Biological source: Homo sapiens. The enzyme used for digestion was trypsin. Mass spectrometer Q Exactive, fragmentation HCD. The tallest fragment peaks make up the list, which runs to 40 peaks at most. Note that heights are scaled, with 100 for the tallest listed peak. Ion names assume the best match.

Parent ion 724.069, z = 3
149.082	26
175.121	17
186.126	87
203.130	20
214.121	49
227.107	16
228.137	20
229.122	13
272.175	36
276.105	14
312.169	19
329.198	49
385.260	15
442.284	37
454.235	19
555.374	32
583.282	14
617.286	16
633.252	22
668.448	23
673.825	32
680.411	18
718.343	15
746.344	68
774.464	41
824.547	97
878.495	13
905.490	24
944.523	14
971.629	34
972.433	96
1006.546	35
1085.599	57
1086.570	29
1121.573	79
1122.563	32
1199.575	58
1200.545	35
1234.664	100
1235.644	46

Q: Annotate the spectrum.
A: 175.121 = y1 | 272.175 = y2 | 312.169 = y3-NH3 | 329.198 = y3 | 442.284 = y4 | 454.235 = b4 | 555.374 = y5 | 583.282 = b5 | 668.448 = y6 | 746.344 = b6 | 824.547 = y8 | 972.433 = b8 | 1085.599 = p++ | 1199.575 = b10

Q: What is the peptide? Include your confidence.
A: IPQDEYPEINFVGLLIGPR, almost certain, 99%